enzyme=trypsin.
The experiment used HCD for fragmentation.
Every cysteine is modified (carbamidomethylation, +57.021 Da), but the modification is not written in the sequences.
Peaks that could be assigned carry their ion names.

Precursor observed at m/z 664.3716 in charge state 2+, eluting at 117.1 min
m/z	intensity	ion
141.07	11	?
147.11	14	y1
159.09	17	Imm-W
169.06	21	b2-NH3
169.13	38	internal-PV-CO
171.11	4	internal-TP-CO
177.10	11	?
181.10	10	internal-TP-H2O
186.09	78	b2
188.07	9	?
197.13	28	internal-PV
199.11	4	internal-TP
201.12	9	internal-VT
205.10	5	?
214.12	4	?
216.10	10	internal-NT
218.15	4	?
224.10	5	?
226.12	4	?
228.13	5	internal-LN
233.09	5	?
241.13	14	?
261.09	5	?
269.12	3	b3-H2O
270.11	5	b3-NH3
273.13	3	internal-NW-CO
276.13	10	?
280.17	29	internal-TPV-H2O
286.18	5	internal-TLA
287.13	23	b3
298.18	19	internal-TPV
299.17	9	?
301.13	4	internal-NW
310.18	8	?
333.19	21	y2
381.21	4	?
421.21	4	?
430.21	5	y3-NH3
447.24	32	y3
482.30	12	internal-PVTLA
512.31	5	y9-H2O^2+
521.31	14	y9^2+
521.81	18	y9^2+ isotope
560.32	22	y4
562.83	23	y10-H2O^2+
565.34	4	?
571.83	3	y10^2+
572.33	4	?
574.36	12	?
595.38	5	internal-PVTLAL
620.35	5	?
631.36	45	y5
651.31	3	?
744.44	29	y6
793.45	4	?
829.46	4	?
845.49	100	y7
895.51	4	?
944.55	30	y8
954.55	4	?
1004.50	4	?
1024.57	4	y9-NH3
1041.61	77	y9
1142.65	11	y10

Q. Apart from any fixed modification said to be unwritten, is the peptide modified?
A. No modification to report.

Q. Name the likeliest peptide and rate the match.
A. ANTPVTLALNWK
Reliability: almost certain

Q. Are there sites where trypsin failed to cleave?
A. None present.

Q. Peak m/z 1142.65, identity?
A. The peak at m/z 1142.65 is y10: the last 10 residues (TPVTLALNWK), charge 1+.